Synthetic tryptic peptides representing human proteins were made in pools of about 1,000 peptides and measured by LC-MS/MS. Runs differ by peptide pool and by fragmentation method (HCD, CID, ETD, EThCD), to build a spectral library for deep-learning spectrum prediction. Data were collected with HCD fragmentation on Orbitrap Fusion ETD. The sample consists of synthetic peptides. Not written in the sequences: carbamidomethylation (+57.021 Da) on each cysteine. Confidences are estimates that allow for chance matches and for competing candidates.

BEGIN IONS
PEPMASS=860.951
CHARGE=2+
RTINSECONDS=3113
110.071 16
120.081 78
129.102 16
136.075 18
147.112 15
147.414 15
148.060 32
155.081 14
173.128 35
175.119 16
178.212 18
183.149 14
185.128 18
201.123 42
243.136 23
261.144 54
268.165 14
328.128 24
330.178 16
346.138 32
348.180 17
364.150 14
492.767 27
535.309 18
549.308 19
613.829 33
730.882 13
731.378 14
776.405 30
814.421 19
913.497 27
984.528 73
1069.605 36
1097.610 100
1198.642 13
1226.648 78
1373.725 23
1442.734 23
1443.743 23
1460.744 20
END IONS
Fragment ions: 148.060 (y1); 261.144 (y2); 348.180 (y3); 155.081 (b2); 268.165 (b3); 814.421 (b7); 913.497 (b8); 984.528 (b9); 492.767 (b9++); 1097.610 (b10); 549.308 (b10++); 1226.648 (b11); 613.829 (b11++); 1373.725 (b12); 1460.744 (b13); 730.882 (b13++); 243.136 (y2-H2O); 1442.734 (b13-H2O); 1069.605 (a10); 1198.642 (a11); 173.128 (internal SL-CO); 185.128 (internal AI); 201.123 (internal SL); 346.138 (internal EFS-H2O); 364.150 (internal EFS); 120.081 (immonium F); 731.378 (b13++ iso1); 1443.743 (b13-H2O iso1)
Assignment: GPLQFRDVAIEFSLE
Reliability: very strong, 99%
Next best: none
Modifications: none | Intensity explained: 81% | Bonds covered: 10 of 14 | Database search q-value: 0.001 | Cleavage: one end was not made by the enzyme